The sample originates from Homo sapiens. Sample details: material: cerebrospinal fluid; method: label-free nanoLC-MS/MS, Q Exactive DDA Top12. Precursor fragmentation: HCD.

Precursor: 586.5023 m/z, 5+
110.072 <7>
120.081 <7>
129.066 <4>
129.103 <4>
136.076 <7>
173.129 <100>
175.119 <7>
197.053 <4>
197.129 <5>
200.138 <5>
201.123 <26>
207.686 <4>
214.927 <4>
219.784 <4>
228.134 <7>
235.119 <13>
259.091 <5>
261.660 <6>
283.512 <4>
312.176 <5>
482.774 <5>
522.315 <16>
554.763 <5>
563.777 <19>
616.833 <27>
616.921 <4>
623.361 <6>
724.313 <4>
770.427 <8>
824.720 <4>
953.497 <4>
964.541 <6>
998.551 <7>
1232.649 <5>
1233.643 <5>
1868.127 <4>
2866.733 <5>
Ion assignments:
y1 +R	175.119
y2 +H	312.176
y4 +PL	522.315
y4++	261.660
y5 +T	623.361
y6 +F	770.427
y8 +DL	998.551
y10 +PH	1232.649
y10++	616.833
b2 +SL	201.123
a2	173.129
int LN-CO	200.138
int LN	228.134
int PH	235.119
int EE	259.091
immonium H	110.072
immonium F	120.081
y10 iso1	1233.643
Best candidate: SLEELNLSHNNLMSLPHDLFTPLHR at M+1 - 0.80; else SLEELNLSHN[Deamidated]NLMSLPHDLFTPLHR - 0.05; else SLEELNLSHNN[Deamidated]LMSLPHDLFTPLHR - 0.05
Protein's organism: Homo sapiens; Measured neutral mass: 2927.475 Da (M+1 peak)